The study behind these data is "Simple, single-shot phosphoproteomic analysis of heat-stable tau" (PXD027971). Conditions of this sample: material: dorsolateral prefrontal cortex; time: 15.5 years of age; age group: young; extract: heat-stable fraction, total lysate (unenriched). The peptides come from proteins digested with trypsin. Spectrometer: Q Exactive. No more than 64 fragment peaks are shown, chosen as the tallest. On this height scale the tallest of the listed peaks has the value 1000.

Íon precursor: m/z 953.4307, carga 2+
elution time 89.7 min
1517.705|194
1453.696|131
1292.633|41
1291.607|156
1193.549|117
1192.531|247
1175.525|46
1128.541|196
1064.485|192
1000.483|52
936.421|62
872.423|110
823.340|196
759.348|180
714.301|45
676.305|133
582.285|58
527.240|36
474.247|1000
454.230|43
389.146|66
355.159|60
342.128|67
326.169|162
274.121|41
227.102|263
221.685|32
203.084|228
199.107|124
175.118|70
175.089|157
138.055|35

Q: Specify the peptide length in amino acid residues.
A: The peptide has 17 residues.

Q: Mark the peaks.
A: 175.118 = y1 +R | 474.247 = y4 +PAM | 676.305 = y6 +SD | 823.340 = y7 +M[Oxidation] | 936.421 = y8 +I | 1064.485 = y9 +Q | 1192.531 = y10 +Q | 1291.607 = y11 +V | 1517.705 = y13 +PE | 759.348 = y13^2+ | 203.084 = b2 +AM | 274.121 = b3 +A | 389.146 = b4 +D | 714.301 = b7 +PEV | 872.423 = y8-64 | 1000.483 = y9-64 | 1128.541 = y10-64 | 1175.525 = y10-17 | 1453.696 = y13-64 | 175.089 = a2 | 199.107 = PE-28 internal | 227.102 = PE internal | 326.169 = PEV internal | 342.128 = DPE internal | 454.230 = PEVQ internal | 582.285 = PEVQQ internal

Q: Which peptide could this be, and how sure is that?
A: AMADPEVQQIM[Oxidation]SDPAMR
Conf.: high, 99%

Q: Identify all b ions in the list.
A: b2, b3, b4 and b7.

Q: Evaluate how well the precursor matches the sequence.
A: +2.0 ppm, based on a calculated m/z of 953.4288.

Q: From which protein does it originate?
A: Stress-induced-phosphoprotein 1 (Stip1, O35814, Rattus norvegicus), residues 489 to 505 (not unique: other genes encoding it, 2).